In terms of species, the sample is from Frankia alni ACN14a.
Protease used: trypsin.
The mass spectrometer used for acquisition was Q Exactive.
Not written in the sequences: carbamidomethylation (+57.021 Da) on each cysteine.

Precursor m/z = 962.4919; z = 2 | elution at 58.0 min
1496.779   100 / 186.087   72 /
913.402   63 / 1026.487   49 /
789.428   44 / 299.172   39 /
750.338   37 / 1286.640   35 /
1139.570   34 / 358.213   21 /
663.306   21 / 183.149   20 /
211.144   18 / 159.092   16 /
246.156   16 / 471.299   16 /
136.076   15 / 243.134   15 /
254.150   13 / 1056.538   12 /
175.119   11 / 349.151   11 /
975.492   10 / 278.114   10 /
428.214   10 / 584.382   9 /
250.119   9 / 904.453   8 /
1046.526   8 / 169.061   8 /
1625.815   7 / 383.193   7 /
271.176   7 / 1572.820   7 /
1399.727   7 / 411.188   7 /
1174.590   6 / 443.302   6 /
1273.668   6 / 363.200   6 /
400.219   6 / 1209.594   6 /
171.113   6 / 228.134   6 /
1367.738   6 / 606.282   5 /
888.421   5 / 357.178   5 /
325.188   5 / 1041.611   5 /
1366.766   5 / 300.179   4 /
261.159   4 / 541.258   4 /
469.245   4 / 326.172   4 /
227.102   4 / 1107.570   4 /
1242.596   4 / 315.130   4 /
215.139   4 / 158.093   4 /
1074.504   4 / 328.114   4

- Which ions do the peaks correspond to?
  136.076 -> imm Y, 158.093 -> a2, 169.061 -> b2-NH3, 175.119 -> y1, 183.149 -> int PI-CO, 186.087 -> b2, 211.144 -> int PI, 215.139 -> int LE-CO, 227.102 -> int EP, 228.134 -> int NL, 243.134 -> int LE, 261.159 -> int IF, 271.176 -> a3, 299.172 -> b3, 357.178 -> int NLE, 358.213 -> int PIF, 363.200 -> y3, 400.219 -> a4, 411.188 -> b4-NH3, 428.214 -> b4, 471.299 -> int PIFL, 584.382 -> int PIFLL, 606.282 -> y6, 663.306 -> y7, 750.338 -> y8, 913.402 -> y9, 1026.487 -> y10, 1139.570 -> y11, 1286.640 -> y12, 1399.727 -> y13, 1496.779 -> y14, 1625.815 -> y15

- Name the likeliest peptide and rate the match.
  ANLEPIFLLYSGGGETSR (confidence 99%)